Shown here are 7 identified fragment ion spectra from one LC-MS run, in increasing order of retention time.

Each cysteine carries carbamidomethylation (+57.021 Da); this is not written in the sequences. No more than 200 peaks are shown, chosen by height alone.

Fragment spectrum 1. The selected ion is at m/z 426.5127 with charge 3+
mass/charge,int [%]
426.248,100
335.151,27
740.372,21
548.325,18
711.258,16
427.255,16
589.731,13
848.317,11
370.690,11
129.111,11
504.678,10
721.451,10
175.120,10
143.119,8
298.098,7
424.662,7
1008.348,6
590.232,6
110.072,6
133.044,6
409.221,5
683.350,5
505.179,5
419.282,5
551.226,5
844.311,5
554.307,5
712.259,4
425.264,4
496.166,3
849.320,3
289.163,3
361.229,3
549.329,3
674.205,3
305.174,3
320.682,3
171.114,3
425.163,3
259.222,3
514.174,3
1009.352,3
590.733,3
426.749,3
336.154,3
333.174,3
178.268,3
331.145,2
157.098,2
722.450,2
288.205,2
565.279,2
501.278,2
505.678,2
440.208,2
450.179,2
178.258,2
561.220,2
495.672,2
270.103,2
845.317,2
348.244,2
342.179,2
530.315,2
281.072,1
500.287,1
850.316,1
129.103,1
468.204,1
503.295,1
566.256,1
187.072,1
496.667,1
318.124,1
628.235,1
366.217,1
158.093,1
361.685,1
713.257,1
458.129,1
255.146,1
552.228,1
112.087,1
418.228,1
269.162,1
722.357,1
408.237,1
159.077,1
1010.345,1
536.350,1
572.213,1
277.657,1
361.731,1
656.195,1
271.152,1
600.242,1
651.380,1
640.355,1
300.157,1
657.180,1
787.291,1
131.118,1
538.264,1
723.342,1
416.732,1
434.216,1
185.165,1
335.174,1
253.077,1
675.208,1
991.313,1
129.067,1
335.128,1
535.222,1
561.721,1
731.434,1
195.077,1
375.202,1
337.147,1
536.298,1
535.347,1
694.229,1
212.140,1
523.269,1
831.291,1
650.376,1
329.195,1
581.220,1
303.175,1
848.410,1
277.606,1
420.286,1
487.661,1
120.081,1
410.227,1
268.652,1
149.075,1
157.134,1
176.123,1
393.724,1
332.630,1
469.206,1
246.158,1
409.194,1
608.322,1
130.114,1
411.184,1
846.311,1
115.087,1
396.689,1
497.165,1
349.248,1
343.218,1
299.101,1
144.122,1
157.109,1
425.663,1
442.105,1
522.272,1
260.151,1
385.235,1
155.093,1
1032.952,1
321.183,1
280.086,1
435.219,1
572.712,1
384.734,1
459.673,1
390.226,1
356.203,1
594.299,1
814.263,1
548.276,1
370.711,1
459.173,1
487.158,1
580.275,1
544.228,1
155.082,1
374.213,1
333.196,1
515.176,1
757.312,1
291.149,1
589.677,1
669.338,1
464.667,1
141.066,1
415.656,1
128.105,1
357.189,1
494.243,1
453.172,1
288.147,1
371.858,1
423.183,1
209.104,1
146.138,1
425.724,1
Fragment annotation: 110.072 is imm(H); 112.087 is imm(R-NH3); 129.103 is a2; 133.044 is imm(C(cam)); 157.098 is b2; 157.109 is y1-H2O; 158.093 is y1-NH3; 175.120 is y1; 176.123 is y1 13C; 318.124 is y2-NH3; 331.145 is int. GIC; 335.151 is y2; 336.154 is y2 13C; 411.184 is int. ICH; 415.656 is y6-H2O++; 424.662 is y6++; 425.163 is y6++ 13C; 425.663 is y6++ 13C2; 450.179 is y3; 458.129 is int. CHC; 468.204 is int. GICH; 469.206 is int. GICH 13C; 495.672 is y7-H2O++; 496.166 is y7-NH3++; 496.667 is y7-NH3++ 13C; 497.165 is y7-NH3++ 13C2; 504.678 is y7++; 505.179 is y7++ 13C; 505.678 is y7++ 13C2; 514.174 is int. HCTD; 515.176 is int. HCTD 13C; 551.226 is y4; 552.228 is y4 13C; 561.220 is y8++; 561.721 is y8++ 13C; 581.220 is y9-NH3++; 589.731 is y9++; 590.232 is y9++ 13C; 590.733 is y9++ 13C2; 694.229 is y5-NH3; 711.258 is y5; 712.259 is y5 13C; 713.257 is y5 13C2; 831.291 is y6-NH3; 848.317 is y6; 849.320 is y6 13C; 850.316 is y6 13C2; 991.313 is y7-NH3; 1008.348 is y7; 1009.352 is y7 13C
Candidates, best first:
1. VGICHCTDCR (prob. 0.99)
Probable second peptide in the scan: IAEDHLR/2 at m/z 427.23, with 288.205 is y2; 425.264 is y3; 566.256 is b5; 669.338 is y5; 740.372 is y6

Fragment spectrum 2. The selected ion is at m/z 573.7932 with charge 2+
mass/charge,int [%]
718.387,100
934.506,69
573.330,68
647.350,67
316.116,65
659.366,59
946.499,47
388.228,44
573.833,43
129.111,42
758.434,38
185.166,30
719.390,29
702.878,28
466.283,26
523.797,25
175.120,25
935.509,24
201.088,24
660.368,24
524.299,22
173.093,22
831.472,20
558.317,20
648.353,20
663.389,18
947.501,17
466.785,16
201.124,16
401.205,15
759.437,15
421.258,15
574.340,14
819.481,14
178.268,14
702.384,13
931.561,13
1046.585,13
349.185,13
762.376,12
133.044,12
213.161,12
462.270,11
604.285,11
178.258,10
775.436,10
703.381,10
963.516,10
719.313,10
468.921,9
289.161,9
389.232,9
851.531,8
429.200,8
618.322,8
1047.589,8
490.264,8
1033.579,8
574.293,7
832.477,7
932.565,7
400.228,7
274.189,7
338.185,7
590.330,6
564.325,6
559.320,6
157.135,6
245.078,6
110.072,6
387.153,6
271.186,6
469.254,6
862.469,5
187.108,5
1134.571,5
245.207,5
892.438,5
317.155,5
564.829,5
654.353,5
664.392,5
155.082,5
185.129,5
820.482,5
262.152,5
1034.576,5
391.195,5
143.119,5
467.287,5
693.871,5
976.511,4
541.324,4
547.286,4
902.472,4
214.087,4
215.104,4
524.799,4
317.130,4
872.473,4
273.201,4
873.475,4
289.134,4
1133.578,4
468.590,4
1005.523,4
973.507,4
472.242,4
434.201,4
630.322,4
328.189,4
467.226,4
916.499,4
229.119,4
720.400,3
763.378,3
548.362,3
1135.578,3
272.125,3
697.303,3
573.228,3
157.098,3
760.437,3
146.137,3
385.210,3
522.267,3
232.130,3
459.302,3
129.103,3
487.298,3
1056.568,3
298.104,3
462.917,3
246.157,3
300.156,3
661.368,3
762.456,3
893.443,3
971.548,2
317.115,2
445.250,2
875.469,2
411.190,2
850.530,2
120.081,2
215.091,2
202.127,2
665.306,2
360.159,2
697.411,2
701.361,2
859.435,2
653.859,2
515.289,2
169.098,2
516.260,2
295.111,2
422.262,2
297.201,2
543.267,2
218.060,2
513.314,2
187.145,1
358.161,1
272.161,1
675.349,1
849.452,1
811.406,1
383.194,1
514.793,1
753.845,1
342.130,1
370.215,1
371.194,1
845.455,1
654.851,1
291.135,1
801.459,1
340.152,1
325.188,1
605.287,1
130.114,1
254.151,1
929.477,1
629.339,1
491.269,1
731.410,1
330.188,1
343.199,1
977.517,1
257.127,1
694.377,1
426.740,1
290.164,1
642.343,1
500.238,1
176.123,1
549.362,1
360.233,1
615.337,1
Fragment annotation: 173.093 is a2; 175.120 is y1; 176.123 is y1 13C; 201.088 is b2; 257.127 is int. AGQ; 262.152 is y2; 298.104 is b3-H2O; 300.156 is int. DIA; 316.116 is b3; 340.152 is int. EDI-H2O; 349.185 is y3; 358.161 is int. EDI; 401.205 is a4; 411.190 is b4-H2O; 429.200 is b4; 462.270 is y4; 472.242 is a5; 500.238 is b5; 590.330 is y5; 629.339 is y6-H2O; 630.322 is y6-NH3; 647.350 is y6; 648.353 is y6 13C; 701.361 is y7-NH3; 718.387 is y7; 719.390 is y7 13C; 831.472 is y8; 832.477 is y8 13C; 929.477 is y9-NH3; 946.499 is y9; 947.501 is y9 13C
Candidates, best first:
1. AEDIAGQLSSR (prob. 0.99)

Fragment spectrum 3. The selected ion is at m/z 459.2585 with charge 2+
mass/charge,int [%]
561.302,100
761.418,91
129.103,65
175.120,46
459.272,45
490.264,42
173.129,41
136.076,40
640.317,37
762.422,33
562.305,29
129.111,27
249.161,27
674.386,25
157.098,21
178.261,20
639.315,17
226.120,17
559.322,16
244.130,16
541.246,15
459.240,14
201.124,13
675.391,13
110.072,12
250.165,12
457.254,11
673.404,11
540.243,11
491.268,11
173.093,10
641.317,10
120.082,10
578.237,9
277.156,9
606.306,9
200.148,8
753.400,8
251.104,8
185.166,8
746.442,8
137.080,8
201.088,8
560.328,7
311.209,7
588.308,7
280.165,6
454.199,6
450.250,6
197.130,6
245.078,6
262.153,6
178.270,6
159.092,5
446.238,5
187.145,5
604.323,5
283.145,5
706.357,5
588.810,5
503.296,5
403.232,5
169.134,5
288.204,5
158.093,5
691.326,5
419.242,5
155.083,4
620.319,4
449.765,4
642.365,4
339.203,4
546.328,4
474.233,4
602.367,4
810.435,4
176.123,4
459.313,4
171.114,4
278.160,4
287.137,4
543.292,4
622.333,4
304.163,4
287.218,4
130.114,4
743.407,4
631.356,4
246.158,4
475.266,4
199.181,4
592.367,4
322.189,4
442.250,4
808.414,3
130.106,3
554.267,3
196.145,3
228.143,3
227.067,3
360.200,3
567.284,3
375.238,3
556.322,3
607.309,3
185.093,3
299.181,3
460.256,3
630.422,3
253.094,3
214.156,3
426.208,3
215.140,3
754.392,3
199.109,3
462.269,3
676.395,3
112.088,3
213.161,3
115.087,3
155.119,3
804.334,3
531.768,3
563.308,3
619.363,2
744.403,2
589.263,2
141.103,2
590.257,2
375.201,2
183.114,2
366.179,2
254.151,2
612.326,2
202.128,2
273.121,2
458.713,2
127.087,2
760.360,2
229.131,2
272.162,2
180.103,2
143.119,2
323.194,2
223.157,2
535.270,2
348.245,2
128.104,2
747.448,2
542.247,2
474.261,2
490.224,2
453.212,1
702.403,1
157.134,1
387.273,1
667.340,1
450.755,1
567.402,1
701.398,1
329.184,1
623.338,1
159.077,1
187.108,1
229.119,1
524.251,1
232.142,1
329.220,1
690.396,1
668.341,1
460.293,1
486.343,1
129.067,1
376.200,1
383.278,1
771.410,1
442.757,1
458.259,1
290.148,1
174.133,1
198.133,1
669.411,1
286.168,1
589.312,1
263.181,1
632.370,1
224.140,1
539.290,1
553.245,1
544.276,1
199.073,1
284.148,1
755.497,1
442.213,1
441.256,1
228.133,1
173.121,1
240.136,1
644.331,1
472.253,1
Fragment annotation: 112.088 is imm(R-NH3); 129.103 is a2; 130.106 is a2 13C; 157.098 is b2; 158.093 is y1-NH3; 159.077 is int. AS; 173.129 is int. SL-CO; 174.133 is int. SL-CO 13C; 175.120 is y1; 176.123 is y1 13C; 183.114 is int. SL-H2O; 187.108 is int. VS; 201.124 is int. SL; 202.128 is int. SL 13C; 226.120 is b3-H2O; 229.119 is int. VE; 244.130 is b3; 254.151 is int. SLA-H2O; 272.162 is int. SLA; 287.137 is y2-NH3; 304.163 is y2; 329.184 is y6-NH3++; 339.203 is b4-H2O; 403.232 is y3; 450.250 is p-H2O++; 450.755 is p-H2O++ 13C; 472.253 is y4-H2O; 490.264 is y4; 491.268 is y4 13C; 543.292 is y5-H2O; 544.276 is y5-NH3; 561.302 is y5; 562.305 is y5 13C; 563.308 is y5 13C2; 674.386 is y6; 675.391 is y6 13C; 676.395 is y6 13C2; 761.418 is y7; 762.422 is y7 13C
Candidates, best first:
1. GVSLASVER (prob. 0.99)
Probable second peptide in the scan: EDIPSSLR/2 at m/z 458.74, with 245.078 is b2; 288.204 is y2; 375.238 is y3; 462.269 is y4; 542.247 is b5; 559.322 is y5

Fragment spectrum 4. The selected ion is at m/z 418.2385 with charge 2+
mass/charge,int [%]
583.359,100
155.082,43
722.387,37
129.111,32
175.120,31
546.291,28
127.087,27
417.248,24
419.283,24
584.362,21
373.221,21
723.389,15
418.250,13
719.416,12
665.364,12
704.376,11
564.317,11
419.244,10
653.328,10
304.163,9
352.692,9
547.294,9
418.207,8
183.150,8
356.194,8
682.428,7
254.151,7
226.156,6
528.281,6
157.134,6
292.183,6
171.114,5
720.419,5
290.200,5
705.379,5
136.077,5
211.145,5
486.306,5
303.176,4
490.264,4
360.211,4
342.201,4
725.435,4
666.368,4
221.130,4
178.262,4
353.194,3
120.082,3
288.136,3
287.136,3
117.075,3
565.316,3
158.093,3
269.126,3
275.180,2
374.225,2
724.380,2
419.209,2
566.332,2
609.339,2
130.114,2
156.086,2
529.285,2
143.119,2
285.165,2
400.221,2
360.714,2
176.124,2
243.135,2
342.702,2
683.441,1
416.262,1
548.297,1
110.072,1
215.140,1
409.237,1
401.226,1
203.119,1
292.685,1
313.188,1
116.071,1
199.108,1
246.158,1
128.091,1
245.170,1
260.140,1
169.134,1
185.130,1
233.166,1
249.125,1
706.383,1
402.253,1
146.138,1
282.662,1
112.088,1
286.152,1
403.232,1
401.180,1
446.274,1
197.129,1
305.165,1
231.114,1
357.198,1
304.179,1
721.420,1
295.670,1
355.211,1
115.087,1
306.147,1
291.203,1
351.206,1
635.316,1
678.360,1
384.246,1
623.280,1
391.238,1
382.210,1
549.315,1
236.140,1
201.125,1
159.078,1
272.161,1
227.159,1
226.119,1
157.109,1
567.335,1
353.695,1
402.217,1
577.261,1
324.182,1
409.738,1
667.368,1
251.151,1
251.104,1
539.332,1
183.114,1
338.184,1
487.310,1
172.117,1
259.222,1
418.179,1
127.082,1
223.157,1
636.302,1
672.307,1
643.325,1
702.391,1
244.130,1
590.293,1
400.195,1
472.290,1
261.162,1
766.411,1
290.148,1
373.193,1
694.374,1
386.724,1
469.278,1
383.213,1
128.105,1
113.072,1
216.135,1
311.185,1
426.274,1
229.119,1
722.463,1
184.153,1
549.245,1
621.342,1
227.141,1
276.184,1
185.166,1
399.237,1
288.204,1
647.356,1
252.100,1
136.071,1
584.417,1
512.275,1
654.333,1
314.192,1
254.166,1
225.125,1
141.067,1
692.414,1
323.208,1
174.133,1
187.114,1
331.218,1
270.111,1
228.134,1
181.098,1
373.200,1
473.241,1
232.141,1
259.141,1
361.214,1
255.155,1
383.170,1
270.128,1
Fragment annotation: 112.088 is imm(R-NH3); 120.082 is imm(F); 143.119 is a2; 157.109 is y1-H2O; 158.093 is y1-NH3; 171.114 is b2; 172.117 is b2 13C; 175.120 is y1; 176.124 is y1 13C; 254.151 is b3-H2O; 255.155 is b3-H2O 13C; 272.161 is b3; 282.662 is y4++; 286.152 is y2-H2O; 287.136 is y2-NH3; 288.136 is int. GTF-H2O; 304.163 is y2; 305.165 is y2 13C; 306.147 is int. GTF; 324.182 is y5-H2O++; 352.692 is y6-H2O++; 353.194 is y6-H2O++ 13C; 353.695 is y6-H2O++ 13C2; 399.237 is y3-H2O; 400.221 is y3-NH3; 409.237 is p-H2O++; 409.738 is p-H2O++ 13C; 564.317 is y4; 565.316 is y4 13C; 647.356 is y5-H2O; 665.364 is y5; 666.368 is y5 13C; 667.368 is y5 13C2; 704.376 is y6-H2O; 705.379 is y6-H2O 13C; 706.383 is y6-H2O 13C2; 722.387 is y6; 723.389 is y6 13C
Candidates, best first:
1. IGTFIER (prob. 0.98)

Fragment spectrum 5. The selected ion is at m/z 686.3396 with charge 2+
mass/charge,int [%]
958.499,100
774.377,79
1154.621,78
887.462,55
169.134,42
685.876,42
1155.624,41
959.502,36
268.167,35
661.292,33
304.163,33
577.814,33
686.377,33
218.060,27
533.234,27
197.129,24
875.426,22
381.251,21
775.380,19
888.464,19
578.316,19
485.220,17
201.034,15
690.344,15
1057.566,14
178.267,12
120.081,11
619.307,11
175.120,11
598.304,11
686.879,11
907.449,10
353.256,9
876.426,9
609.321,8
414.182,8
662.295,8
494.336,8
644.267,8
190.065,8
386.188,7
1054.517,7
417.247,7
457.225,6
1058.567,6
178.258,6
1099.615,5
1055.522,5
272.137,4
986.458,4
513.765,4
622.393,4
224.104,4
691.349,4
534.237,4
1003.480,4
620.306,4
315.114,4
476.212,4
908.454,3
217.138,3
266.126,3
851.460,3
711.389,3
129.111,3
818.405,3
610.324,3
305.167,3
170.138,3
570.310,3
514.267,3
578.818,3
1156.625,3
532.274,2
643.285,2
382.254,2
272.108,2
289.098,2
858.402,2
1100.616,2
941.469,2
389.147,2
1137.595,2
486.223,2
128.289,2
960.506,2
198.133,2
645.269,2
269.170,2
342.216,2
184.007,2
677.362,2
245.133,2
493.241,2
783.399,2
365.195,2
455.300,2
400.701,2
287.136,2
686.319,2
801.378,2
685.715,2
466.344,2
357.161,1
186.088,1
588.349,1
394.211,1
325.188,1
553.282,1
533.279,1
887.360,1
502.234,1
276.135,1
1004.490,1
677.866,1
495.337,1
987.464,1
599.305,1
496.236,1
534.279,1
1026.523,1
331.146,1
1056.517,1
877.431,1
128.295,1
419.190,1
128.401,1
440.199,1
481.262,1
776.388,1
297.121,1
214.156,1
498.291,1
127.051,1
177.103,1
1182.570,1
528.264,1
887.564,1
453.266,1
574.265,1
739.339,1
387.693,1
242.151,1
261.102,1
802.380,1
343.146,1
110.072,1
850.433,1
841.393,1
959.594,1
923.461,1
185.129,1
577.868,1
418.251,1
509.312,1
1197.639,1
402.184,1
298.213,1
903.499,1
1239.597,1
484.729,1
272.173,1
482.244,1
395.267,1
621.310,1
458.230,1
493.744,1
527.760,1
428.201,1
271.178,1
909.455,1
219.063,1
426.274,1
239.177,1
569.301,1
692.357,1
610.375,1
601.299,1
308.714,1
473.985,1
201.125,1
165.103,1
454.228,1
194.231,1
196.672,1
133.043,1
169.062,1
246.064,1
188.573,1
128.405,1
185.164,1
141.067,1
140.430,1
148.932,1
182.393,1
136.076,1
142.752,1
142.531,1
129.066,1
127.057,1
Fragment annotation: 133.043 is imm(C(cam)); 169.134 is int. PV-CO; 170.138 is int. PV-CO 13C; 175.120 is y1; 185.129 is int. AI; 186.088 is int. QG; 190.065 is a2; 197.129 is int. PV; 198.133 is int. PV 13C; 214.156 is int. IQ-CO; 218.060 is b2; 219.063 is b2 13C; 242.151 is int. IQ; 268.167 is int. PVA; 269.170 is int. PVA 13C; 287.136 is y2-NH3; 298.213 is int. AII; 304.163 is y2; 305.167 is y2 13C; 315.114 is b3; 357.161 is int. CPV; 381.251 is int. PVAI; 382.254 is int. PVAI 13C; 386.188 is a4; 387.693 is y7++; 414.182 is b4; 419.190 is y3; 426.274 is int. AIIQ; 428.201 is int. CPVA; 457.225 is a5; 458.230 is a5 13C; 476.212 is y4; 485.220 is b5; 486.223 is b5 13C; 494.336 is int. PVAII; 495.337 is int. PVAII 13C; 533.234 is y5; 534.237 is y5 13C; 569.301 is y11-NH3++; 570.310 is a6; 577.814 is y11++; 578.316 is y11++ 13C; 578.818 is y11++ 13C2; 598.304 is b6; 599.305 is b6 13C; 622.393 is int. PVAIIQ; 643.285 is y6-H2O; 644.267 is y6-NH3; 645.269 is y6-NH3 13C; 661.292 is y6; 662.295 is y6 13C; 711.389 is b7; 774.377 is y7; 775.380 is y7 13C; 776.388 is y7 13C2; 887.462 is y8; 888.464 is y8 13C; 941.469 is y9-NH3; 958.499 is y9; 959.502 is y9 13C; 960.506 is y9 13C2; 1057.566 is y10; 1058.567 is y10 13C; 1137.595 is y11-NH3; 1154.621 is y11; 1155.624 is y11 13C; 1156.625 is y11 13C2
Candidates, best first:
1. GCPVAIIQGGDER (prob. 0.99)

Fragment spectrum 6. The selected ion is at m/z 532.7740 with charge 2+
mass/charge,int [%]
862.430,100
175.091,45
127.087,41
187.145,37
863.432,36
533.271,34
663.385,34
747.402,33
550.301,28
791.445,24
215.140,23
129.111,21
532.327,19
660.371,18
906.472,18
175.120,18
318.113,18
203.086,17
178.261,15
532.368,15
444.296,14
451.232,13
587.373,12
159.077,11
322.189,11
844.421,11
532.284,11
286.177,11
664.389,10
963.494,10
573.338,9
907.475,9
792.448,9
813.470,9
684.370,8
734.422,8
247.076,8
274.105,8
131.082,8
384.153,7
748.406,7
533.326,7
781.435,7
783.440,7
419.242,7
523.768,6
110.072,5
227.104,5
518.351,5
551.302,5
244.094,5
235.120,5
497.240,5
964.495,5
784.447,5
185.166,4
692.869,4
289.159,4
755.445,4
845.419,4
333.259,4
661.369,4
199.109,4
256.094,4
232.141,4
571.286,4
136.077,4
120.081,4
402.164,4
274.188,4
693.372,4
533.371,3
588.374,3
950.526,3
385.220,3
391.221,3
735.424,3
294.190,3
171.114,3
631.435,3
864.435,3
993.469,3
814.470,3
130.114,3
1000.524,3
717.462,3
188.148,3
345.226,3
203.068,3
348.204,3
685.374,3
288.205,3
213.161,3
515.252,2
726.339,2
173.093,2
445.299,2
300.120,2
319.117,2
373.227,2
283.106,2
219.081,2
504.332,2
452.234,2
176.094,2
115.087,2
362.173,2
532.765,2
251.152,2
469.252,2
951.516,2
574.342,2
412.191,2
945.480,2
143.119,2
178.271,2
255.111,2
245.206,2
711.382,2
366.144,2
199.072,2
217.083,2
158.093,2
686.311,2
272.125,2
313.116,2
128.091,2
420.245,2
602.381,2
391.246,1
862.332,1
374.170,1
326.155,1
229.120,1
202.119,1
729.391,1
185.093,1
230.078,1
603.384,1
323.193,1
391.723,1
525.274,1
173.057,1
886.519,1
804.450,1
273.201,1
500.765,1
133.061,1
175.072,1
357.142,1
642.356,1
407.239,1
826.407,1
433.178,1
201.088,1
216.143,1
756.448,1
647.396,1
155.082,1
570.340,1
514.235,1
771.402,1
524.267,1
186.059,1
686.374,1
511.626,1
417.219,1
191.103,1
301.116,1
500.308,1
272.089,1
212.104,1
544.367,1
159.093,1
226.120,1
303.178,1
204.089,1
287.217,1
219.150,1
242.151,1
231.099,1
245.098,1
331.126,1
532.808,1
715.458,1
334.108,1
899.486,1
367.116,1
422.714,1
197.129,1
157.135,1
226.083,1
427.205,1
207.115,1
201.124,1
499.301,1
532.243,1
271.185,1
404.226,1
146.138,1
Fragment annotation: 120.081 is imm(F); 131.082 is a2; 158.093 is y1-NH3; 159.077 is b2; 175.120 is y1; 230.078 is int. GDG; 242.151 is int. GAL; 244.094 is int. DGA; 245.098 is int. DGA 13C; 256.094 is b3-H2O; 274.105 is b3; 301.116 is int. GDGA; 313.116 is b4-H2O; 322.189 is y2; 323.193 is y2 13C; 331.126 is b4; 374.170 is a5; 384.153 is b5-H2O; 402.164 is b5; 451.232 is y3; 452.234 is y3 13C; 497.240 is b6-H2O; 515.252 is b6; 523.768 is p-H2O++; 524.267 is p-H2O++ 13C; 550.301 is y4; 551.302 is y4 13C; 663.385 is y5; 664.389 is y5 13C; 734.422 is y6; 735.424 is y6 13C; 791.445 is y7; 792.448 is y7 13C; 906.472 is y8; 907.475 is y8 13C; 945.480 is y9-H2O; 963.494 is y9; 964.495 is y9 13C
Candidates, best first:
1. TGDGALVEFR (prob. 0.99)

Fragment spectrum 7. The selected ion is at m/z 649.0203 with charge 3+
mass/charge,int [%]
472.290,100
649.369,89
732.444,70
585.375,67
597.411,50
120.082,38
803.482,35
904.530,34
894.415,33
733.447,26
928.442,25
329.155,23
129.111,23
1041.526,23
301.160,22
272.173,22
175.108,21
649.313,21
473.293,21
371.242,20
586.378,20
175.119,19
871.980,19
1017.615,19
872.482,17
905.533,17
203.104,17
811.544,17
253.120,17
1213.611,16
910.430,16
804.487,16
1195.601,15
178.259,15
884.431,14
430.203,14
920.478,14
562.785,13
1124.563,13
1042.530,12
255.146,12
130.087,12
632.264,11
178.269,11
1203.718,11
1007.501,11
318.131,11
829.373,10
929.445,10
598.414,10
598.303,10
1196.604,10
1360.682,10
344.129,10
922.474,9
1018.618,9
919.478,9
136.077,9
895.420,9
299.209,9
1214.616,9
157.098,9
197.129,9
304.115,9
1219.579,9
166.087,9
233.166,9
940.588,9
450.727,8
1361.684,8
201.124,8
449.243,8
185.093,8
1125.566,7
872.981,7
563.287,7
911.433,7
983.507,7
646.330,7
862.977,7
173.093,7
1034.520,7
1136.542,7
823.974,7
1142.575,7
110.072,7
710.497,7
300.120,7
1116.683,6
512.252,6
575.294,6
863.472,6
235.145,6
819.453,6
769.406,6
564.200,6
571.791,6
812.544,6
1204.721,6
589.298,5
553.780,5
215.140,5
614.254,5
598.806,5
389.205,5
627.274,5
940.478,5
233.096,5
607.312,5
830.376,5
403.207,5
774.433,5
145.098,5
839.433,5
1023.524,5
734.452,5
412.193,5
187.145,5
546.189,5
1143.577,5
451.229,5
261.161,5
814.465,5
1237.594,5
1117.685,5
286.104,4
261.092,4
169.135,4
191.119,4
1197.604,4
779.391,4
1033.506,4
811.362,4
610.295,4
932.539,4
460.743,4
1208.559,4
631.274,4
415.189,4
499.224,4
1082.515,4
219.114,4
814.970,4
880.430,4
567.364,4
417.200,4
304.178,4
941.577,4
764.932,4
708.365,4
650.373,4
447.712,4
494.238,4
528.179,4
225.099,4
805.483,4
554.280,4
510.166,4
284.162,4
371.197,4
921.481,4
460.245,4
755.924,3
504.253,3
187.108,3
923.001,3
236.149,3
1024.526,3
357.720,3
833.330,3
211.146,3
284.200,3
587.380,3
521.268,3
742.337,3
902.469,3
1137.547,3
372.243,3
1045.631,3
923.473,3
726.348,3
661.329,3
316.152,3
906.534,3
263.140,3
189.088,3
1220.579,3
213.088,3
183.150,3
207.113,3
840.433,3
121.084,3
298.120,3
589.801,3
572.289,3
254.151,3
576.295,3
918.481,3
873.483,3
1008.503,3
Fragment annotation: 110.072 is imm(H); 120.082 is imm(F); 121.084 is imm(F) 13C; 145.098 is int. TA-CO; 169.135 is int. VP-CO; 173.093 is int. TA; 175.108 is a2; 175.119 is y1; 185.093 is b2-H2O; 187.108 is int. SV; 187.145 is int. LT-CO; 189.088 is int. TS; 191.119 is int. AF-CO; 197.129 is int. VP; 201.124 is int. VT; 203.104 is b2; 215.140 is int. LT; 219.114 is int. AF; 225.099 is int. SH; 233.166 is int. FL-CO; 255.146 is y2-NH3; 261.161 is int. FL; 272.173 is y2; 300.120 is b3-H2O; 316.152 is int. TDV; 318.131 is b3; 357.720 is y6-H2O++; 371.242 is y3; 372.243 is y3 13C; 389.205 is a4; 415.189 is b8++; 417.200 is b4; 472.290 is y4; 473.293 is y4 13C; 521.268 is b10++; 562.785 is b11-H2O++; 563.287 is b11-H2O++ 13C; 567.364 is y5-H2O; 571.791 is b11++; 572.289 is b11++ 13C; 585.375 is y5; 586.378 is y5 13C; 587.380 is y5 13C2; 598.303 is b12-H2O++; 598.806 is b12-H2O++ 13C; 607.312 is b12++; 732.444 is y6; 733.447 is y6 13C; 734.452 is y6 13C2; 742.337 is b7; 755.924 is y14-H2O++; 764.932 is y14++; 803.482 is y7; 804.487 is y7 13C; 805.483 is y7 13C2; 811.362 is b8-H2O; 814.465 is y15++; 814.970 is y15++ 13C; 829.373 is b8; 830.376 is b8 13C; 862.977 is y16-H2O++; 863.472 is y16-H2O++ 13C; 871.980 is y16++; 872.482 is y16++ 13C; 872.981 is y16++ 13C2; 873.483 is y16++ 13C3; 904.530 is y8; 905.533 is y8 13C; 906.534 is y8 13C2; 910.430 is b9-H2O; 911.433 is b9-H2O 13C; 928.442 is b9; 929.445 is b9 13C; 1017.615 is y9; 1018.618 is y9 13C; 1023.524 is b10-H2O; 1024.526 is b10-H2O 13C; 1041.526 is b10; 1042.530 is b10 13C; 1116.683 is y10; 1117.685 is y10 13C; 1124.563 is b11-H2O; 1125.566 is b11-H2O 13C; 1142.575 is b11; 1143.577 is b11 13C; 1195.601 is b12-H2O; 1196.604 is b12-H2O 13C; 1197.604 is b12-H2O 13C2; 1203.718 is y11; 1204.721 is y11 13C; 1213.611 is b12; 1214.616 is b12 13C; 1360.682 is b13; 1361.684 is b13 13C
Candidates, best first:
1. TTDVTSHSVLTAFLTVPR (prob. 0.99)

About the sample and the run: Taxon: Rhizobium etli CFN 42. The sample: strain: CFN42; material: bacteroids from root nodules; setting: symbiosis with Phaseolus vulgaris; time: 18 days post-inoculation. Peptides were generated by digestion with trypsin. Instrument = LTQ; fragmentation = HCD.